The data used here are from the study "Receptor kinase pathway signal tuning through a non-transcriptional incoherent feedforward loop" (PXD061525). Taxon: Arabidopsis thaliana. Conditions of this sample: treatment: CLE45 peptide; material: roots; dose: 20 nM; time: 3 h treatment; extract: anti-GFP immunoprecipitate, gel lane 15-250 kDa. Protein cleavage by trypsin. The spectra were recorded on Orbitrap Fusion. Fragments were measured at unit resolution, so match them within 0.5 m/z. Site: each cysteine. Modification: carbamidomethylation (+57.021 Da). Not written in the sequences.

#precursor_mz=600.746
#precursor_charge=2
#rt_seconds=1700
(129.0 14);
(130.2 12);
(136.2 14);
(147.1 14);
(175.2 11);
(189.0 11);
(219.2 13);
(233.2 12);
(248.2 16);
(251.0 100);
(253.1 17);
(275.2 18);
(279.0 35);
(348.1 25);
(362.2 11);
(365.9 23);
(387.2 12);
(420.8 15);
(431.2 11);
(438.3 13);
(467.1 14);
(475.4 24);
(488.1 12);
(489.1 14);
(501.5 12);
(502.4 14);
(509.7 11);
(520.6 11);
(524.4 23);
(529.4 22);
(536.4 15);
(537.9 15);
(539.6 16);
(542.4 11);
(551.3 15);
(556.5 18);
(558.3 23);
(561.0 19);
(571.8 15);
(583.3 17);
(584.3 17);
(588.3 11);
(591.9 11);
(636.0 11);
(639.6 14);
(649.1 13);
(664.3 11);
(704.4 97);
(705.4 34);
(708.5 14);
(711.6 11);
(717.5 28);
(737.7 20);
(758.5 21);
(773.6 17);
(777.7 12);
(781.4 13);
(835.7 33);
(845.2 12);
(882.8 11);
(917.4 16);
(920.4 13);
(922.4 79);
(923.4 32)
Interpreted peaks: 251.0 a2 | 704.4 y8 | 922.4 y10 | 279.0 b2 | 705.4 y8 isotope | 835.7 y9 | 923.4 y10 isotope | 348.1 b3-H2O | 475.4 y5 | 275.2 y3 | 536.4 b5-H2O | 147.1 y1 | 136.2 imm. Y | 387.2 y4-NH3 | 591.9 precursor-H2O^2+
Peptide: DYSMGGDAEGAK
Conf.: 99%
PTMs: none
Calculated mass: 1199.4765 Da
Share of listed intensity explained: 43%
Bonds covered: 6 of 11
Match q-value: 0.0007
Order not fixed by the main ion series: D1-Y2, G5-D7, A8-E9, G10-A11